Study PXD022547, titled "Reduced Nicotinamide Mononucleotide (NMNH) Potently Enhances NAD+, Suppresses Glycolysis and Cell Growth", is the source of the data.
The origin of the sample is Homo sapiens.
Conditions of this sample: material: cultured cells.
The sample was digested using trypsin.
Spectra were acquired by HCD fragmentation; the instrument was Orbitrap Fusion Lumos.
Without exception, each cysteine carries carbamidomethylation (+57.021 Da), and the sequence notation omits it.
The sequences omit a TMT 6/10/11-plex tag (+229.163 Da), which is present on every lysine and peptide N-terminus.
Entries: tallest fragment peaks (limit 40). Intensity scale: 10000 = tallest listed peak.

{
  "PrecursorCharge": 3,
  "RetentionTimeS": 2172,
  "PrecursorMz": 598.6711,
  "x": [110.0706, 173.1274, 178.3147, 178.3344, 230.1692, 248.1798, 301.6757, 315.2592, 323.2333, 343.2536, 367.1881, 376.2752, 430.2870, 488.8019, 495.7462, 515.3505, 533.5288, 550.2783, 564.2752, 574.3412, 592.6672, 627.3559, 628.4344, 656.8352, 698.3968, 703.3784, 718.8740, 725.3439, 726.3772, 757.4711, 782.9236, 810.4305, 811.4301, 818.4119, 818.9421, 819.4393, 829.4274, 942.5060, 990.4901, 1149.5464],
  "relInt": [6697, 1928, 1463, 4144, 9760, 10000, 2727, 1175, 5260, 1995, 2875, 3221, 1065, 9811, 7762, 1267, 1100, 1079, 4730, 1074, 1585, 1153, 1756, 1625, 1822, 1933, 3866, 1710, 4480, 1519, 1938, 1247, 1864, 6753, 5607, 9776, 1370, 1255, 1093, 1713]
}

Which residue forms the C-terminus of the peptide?
K, lysine.

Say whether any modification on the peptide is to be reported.
No, nothing to report.

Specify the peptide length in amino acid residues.
Residue count: 12.

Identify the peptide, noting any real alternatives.
LSSGEDTTELRK
Reliability: 0.99

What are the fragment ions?
tag ion	230.1692
a(1)	315.2592
y(3)²⁺	323.2333
b(1)	343.2536
y(1)	376.2752
b(2)	430.2870
y(6)²⁺	488.8019
y(2)-NH3	515.3505
b(4)	574.3412
p-H2O³⁺	592.6672
y(3)-NH3	628.4344
b(5)	703.3784
y(11)²⁺	726.3772
y(4)-NH3	757.4711
b(6)	818.4119
b(9)	1149.5464

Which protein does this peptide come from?
RNA-binding protein 27 (RBM27, Q9P2N5), residues 913 to 924.

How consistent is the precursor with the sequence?
From the calculated m/z, 598.6718, an error of -1.2 ppm follows.

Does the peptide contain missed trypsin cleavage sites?
Yes; the enzyme missed 1, after R11.

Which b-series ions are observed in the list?
b1, b2, b4, b5, b6 and b9.